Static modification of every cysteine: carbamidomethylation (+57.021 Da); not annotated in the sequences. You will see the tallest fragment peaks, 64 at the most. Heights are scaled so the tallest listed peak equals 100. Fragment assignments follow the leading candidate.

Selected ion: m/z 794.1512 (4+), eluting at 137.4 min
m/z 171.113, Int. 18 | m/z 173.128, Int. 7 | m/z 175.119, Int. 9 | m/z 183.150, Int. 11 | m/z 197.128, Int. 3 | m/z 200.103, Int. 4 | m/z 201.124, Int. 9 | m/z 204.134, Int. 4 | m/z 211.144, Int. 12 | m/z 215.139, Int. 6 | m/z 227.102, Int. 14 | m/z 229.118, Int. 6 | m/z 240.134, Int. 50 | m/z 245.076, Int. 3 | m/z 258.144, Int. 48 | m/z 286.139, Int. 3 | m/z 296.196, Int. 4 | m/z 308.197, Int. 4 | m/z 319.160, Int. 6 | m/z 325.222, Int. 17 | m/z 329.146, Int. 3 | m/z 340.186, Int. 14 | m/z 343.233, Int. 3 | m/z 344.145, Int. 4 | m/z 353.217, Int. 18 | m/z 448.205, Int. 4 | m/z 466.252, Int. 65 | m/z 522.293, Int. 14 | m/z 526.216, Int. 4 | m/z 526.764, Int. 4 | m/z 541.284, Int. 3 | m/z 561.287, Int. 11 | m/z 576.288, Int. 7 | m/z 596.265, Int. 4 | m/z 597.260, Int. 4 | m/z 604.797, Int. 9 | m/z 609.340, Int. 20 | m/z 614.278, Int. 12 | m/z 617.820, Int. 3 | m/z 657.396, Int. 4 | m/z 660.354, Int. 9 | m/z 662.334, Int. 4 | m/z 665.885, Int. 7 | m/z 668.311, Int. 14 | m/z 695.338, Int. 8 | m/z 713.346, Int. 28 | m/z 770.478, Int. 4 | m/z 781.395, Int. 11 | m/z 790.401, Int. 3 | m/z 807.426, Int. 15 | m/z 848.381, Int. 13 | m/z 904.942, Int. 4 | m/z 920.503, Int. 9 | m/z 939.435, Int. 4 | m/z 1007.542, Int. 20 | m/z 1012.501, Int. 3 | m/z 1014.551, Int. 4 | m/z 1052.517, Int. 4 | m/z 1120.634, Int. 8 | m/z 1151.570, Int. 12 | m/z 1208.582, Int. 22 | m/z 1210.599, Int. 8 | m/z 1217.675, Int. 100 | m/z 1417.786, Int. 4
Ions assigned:
y(4): 466.25
internal LGS-H2O: 240.13
internal LGS: 258.14
b(7): 713.35
y(11): 1208.58
internal PEL: 340.19
y(6): 668.31
y(16)^2: 848.38
b(6): 614.28
y(10): 1151.57
y(7): 781.40
y(11)^2: 604.80
y(1): 175.12
b(7)-H2O: 695.34
y(10)^2: 576.29
b(2): 200.10
b(9): 939.44
internal EVD: 344.15
b(10): 1052.52
b(5)-NH3: 526.22
y(17)^2: 904.94
b(6)-H2O: 596.27
b(6)-NH3: 597.26
b(3): 329.15
internal VDA: 286.14
Proposed sequence: QAEVDAVPELVTLLGSDEVGPCLISDPGHR
Estimated confidence: fairly confident, 90%
Runners-up: none found
Molecular formula: C136H221N37O48S | Mass error: +1.5 ppm | Backbone bonds with an ion: 14 of 29 | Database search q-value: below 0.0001 | Source protein: Homoserine O-acetyltransferase (metAA, Q5LSN6) | Residues: 199-228 | Taxon: Ruegeria pomeroyi

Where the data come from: Species listed for the study: Alteromonas macleodii and Ruegeria pomeroyi DSS-3. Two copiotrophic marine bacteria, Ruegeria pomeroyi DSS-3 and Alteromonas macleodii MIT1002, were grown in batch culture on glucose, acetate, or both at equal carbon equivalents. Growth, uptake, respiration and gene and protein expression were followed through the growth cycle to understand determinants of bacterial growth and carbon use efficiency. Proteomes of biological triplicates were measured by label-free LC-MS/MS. Recorded for this sample: strain: DSS-3; material: cells; medium: acetate. Proteins were proteolysed with trypsin. The peptides were measured on Orbitrap Fusion.